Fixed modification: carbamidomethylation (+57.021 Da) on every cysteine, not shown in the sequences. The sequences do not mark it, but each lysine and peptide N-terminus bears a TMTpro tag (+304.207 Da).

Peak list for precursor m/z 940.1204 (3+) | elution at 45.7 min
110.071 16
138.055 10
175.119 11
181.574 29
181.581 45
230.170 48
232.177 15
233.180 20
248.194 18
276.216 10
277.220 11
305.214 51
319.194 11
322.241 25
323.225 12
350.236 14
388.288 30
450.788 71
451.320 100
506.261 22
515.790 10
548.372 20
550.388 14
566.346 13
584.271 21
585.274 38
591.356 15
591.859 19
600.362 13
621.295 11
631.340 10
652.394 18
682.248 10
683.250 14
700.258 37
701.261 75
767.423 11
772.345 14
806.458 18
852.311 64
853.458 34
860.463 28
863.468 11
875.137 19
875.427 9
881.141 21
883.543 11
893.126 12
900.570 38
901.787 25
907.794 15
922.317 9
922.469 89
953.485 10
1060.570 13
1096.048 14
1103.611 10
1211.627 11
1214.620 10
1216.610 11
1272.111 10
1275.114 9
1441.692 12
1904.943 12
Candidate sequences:
1) RSRLT(ph)PTTPES(ph)SSTGTEDK [0.25]
2) RSRLT(ph)PTTPESS(ph)STGTEDK [0.20]
3) RSRLT(ph)PTTPESSS(ph)TGTEDK [0.15]
4) RSRLT(ph)PTTPESSST(ph)GTEDK [0.10]
5) something unlisted [0.30]
The site of the modification is ambiguous.
Measured neutral mass: 2817.339 Da
Ions assigned (first sequence):
whole tag: 305.214
b5-98(2+): 450.788
y1: 451.320
y2: 566.346
b8-98(2+): 600.362
y5: 853.458
b5-98: 900.570

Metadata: The sample is from Mus musculus. Experimental condition: material: bone marrow-derived macrophages. Protein digestion was performed with trypsin. Peptides were fragmented with HCD and the spectra were recorded on Orbitrap Eclipse.